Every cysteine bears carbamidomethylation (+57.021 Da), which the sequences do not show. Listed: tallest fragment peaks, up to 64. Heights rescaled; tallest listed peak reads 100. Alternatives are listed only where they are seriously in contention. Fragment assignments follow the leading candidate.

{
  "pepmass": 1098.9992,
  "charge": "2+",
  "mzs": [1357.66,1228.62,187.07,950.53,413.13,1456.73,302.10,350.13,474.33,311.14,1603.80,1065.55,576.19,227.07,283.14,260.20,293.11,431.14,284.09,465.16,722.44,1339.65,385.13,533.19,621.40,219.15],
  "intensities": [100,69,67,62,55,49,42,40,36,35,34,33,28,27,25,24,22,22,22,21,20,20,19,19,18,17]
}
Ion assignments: {"y2": 260.20, "y4": 474.33, "y5": 621.40, "y6": 722.44, "y9": 950.53, "y10": 1065.55, "y11": 1228.62, "y12": 1357.66, "y13": 1456.73, "y14": 1603.80, "b3": 302.10, "b4": 431.14, "y12-H2O": 1339.65, "b2-H2O": 227.07, "b3-H2O": 284.09, "b4-H2O": 413.13, "b5-H2O": 576.19, "internal GE": 187.07, "internal YF-CO": 283.14, "internal EY": 293.11, "internal YF": 311.14, "internal GEY": 350.13, "internal DGEY": 465.16}
Peptide candidates:
* EDGEYFVEYDGGNTFTILK: 0.99
Modified residues: none | Chemical formula: C100H141N21O35 | Theoretical neutral mass: 2195.9899 Da | Mass error: -2.8 ppm | Bond coverage: 12 of 18 | Precursor neutral mass: 2195.984 Da | Specificity: one end was not made by the enzyme | Order not shown by the fragments: E1-G3, G11-N13, T16-I17, L18-K19

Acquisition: The sample material stems from Rattus norvegicus. Recorded for this sample: method: nanoLC-MS/MS, data-dependent acquisition, label-free. The enzyme used for digestion was trypsin.